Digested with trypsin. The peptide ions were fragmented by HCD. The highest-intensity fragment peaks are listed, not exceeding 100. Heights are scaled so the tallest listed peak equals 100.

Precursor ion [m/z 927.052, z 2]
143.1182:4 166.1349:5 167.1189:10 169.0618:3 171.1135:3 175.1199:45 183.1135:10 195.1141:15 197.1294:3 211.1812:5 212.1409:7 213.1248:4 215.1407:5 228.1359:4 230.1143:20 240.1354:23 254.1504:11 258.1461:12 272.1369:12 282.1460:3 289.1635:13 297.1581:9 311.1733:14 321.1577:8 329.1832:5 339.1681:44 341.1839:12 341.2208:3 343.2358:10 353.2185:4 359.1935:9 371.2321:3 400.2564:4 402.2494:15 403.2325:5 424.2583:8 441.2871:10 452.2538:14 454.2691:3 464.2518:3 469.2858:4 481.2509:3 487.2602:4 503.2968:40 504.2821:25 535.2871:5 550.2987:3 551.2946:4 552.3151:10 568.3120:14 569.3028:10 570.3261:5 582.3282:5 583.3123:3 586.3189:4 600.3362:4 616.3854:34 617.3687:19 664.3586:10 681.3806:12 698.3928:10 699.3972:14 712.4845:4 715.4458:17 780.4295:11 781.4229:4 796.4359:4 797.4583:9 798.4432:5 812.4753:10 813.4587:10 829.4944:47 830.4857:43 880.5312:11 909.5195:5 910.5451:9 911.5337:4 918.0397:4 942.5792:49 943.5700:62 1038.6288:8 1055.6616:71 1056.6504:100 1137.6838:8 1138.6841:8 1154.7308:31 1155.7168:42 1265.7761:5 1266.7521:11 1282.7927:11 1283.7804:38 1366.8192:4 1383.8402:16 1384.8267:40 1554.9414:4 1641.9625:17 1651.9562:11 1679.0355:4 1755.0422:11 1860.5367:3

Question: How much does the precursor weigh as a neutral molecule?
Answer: With 1.00728 as the proton mass, (m/z − 1.00728) × 2 = 1852.089 Da.

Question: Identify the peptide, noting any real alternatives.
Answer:
1. (+42.01)-GLSGLTQVLLNVLTLNR, 99%

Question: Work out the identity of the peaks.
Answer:
175.12	y1
195.11	b2-H2O
213.12	b2
240.14	internal LSG-H2O
258.15	internal LSG
272.14	y2-NH3
282.15	b3-H2O
289.16	y2
311.17	internal TQV-H2O
329.18	internal TQV
339.17	b4-H2O
341.22	internal QVL
359.19	internal SGLT
371.23	internal LSGL
402.25	y3
452.25	b5-H2O
503.30	y4
616.39	y5
715.45	y6
780.43	b8-H2O
798.44	b8
812.48	y7-NH3
829.49	y7
911.53	b9
918.04	precursor-H2O++
942.58	y8
1038.63	y9-NH3
1055.66	y9
1154.73	y10
1265.78	y11-NH3
1282.79	y11
1366.82	y12-NH3
1383.84	y12

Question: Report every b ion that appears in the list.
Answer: b2, b8 and b9.

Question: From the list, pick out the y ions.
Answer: y1, y2, y3, y4, y5, y6, y7, y8, y9, y10, y11 and y12.

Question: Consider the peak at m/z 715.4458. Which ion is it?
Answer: Assignment for m/z 715.4458: y6, i.e. the last 6 residues (VLTLNR), charge 1+.